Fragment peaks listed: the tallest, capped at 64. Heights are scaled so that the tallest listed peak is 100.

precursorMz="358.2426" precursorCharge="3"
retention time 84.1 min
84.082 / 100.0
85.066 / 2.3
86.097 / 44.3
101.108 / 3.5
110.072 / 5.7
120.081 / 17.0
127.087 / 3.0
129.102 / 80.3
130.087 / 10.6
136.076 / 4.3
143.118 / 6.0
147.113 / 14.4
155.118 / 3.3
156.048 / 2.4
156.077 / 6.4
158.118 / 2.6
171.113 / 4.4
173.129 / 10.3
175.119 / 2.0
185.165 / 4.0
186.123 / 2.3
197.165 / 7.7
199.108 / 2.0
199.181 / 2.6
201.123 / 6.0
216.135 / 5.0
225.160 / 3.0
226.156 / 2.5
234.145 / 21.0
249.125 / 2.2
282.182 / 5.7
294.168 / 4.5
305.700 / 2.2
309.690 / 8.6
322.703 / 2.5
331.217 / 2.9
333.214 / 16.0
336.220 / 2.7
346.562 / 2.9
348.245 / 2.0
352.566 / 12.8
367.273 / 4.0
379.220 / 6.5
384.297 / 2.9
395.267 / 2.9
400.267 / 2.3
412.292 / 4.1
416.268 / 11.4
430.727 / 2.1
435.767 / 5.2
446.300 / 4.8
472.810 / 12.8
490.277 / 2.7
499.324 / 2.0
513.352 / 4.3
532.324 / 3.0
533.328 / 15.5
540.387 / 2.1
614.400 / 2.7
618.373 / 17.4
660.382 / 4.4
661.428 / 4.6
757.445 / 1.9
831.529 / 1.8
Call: KLGLKSLVSK
Assignment confidence: medium
Other possibilities: KLGIKSLVSK - very low
Peaks accounted for for the leading candidate:
84.082 / 100.0 Imm-K-NH3
85.066 / 2.3 n/a
86.097 / 44.3 Imm-L/I
101.108 / 3.5 a1
110.072 / 5.7 n/a
120.081 / 17.0 n/a
127.087 / 3.0 n/a
129.102 / 80.3 y1-H2O
130.087 / 10.6 y1-NH3
136.076 / 4.3 n/a
143.118 / 6.0 n/a
147.113 / 14.4 y1
155.118 / 3.3 n/a
156.048 / 2.4 n/a
156.077 / 6.4 n/a
158.118 / 2.6 n/a
171.113 / 4.4 n/a
173.129 / 10.3 n/a
175.119 / 2.0 n/a
185.165 / 4.0 n/a
186.123 / 2.3 n/a
197.165 / 7.7 n/a
199.108 / 2.0 n/a
199.181 / 2.6 n/a
201.123 / 6.0 n/a
216.135 / 5.0 y2-H2O
225.160 / 3.0 b2-NH3
226.156 / 2.5 n/a
234.145 / 21.0 y2
249.125 / 2.2 n/a
282.182 / 5.7 b3-NH3
294.168 / 4.5 n/a
305.700 / 2.2 b6-NH3²⁺
309.690 / 8.6 n/a
322.703 / 2.5 y6-NH3²⁺
331.217 / 2.9 y6²⁺
333.214 / 16.0 y3
336.220 / 2.7 n/a
346.562 / 2.9 n/a
348.245 / 2.0 n/a
352.566 / 12.8 parent-NH3³⁺
367.273 / 4.0 n/a
379.220 / 6.5 n/a
384.297 / 2.9 a4
395.267 / 2.9 b4-NH3
400.267 / 2.3 n/a
412.292 / 4.1 b4
416.268 / 11.4 y8²⁺
430.727 / 2.1 n/a
435.767 / 5.2 n/a
446.300 / 4.8 y4
472.810 / 12.8 y9²⁺
490.277 / 2.7 n/a
499.324 / 2.0 n/a
513.352 / 4.3 n/a
532.324 / 3.0 n/a
533.328 / 15.5 y5
540.387 / 2.1 b5
614.400 / 2.7 n/a
618.373 / 17.4 n/a
660.382 / 4.4 n/a
661.428 / 4.6 y6
757.445 / 1.9 n/a
831.529 / 1.8 y8

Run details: The biological source of the sample is Homo sapiens. Peptide fragmentation: HCD.